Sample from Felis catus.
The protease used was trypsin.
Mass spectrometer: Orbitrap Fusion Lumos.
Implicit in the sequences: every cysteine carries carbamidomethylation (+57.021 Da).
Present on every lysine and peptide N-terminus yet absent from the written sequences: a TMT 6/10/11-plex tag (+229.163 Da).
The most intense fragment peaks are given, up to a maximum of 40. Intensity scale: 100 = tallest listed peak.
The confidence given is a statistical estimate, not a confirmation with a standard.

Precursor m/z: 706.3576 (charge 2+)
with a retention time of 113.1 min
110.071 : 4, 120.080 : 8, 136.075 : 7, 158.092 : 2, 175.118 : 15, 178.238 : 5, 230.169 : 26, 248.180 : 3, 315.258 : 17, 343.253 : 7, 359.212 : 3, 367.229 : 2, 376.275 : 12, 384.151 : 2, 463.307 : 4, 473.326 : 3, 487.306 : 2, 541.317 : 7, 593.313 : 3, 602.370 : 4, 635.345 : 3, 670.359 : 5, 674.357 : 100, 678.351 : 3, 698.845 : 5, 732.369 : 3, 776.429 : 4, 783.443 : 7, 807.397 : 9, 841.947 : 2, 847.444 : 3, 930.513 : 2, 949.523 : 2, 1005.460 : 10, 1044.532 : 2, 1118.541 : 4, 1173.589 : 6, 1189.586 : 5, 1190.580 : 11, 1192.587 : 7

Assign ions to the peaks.
120.08 → F immonium
158.09 → y1-NH3
175.12 → y1
230.17 → tag ion
315.26 → a1
343.25 → b1
541.32 → b3-CH4SO
670.36 → b4-CH4SO
674.36 → precursor-CH4SO++
678.35 → y5
783.44 → b5-CH4SO
807.40 → y6
847.44 → b5
930.51 → b6-CH4SO
1005.46 → y8-CH4SO
1173.59 → b8-CH4SO

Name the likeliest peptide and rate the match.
{"IM[Oxidation]DELFQDR": "firm, 99%"}

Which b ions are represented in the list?
b1 and b5.

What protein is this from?
Clusterin (CLU, A0ABI7ZKA1), residues 196 to 204.